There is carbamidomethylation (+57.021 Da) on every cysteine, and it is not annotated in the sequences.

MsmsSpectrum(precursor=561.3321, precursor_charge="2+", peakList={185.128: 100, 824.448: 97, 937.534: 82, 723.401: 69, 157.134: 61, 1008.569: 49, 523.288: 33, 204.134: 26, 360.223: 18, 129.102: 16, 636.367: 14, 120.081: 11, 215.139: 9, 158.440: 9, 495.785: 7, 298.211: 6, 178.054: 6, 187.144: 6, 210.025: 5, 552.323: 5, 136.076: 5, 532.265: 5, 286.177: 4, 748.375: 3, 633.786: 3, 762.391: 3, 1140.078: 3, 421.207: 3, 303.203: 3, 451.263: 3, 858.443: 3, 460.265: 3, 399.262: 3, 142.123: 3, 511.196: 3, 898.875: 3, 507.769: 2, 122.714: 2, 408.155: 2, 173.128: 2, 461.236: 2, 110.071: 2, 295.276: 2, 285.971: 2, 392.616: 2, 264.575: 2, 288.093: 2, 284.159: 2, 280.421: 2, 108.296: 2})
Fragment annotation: 129.102 -> y1-H2O; 136.076 -> imm Y; 157.134 -> a2; 185.128 -> b2; 187.144 -> internal LT-CO; 204.134 -> y2; 215.139 -> internal LT; 286.177 -> y3-NH3; 298.211 -> b3; 303.203 -> y3; 360.223 -> y4; 399.262 -> b4; 421.207 -> internal SIYG; 460.265 -> y9-H2O²⁺; 495.785 -> y10-H2O²⁺; 523.288 -> y5; 552.323 -> p-H2O²⁺; 636.367 -> y6; 723.401 -> y7; 824.448 -> y8; 937.534 -> y9; 1008.569 -> y10
Putative peptide: IALTSIYGVGK
ID confidence: 99%
Formula: C52H88N12O15 | Precursor error: +0.4 ppm | Intensity explained: 87% | From protein: Small ribosomal subunit protein uS13 (rpsM, P0A7T1) | Measured neutral mass: 1120.650 Da | Cleavage: one end was not made by the enzyme

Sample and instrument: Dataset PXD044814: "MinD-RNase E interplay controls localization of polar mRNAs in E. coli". Sample source (organism): Escherichia coli. Sample conditions: strain: chi1488 (minicell-producing); material: minicells (cell poles); extract: anti-GFP pull-down of MS2-GFP-bound RNA, on-bead tryptic digest. Proteolysis: trypsin. Recorded on Q Exactive Plus. These are deconvoluted peaks, so an ion of higher charge, the precursor included, can appear at its 1+ m/z.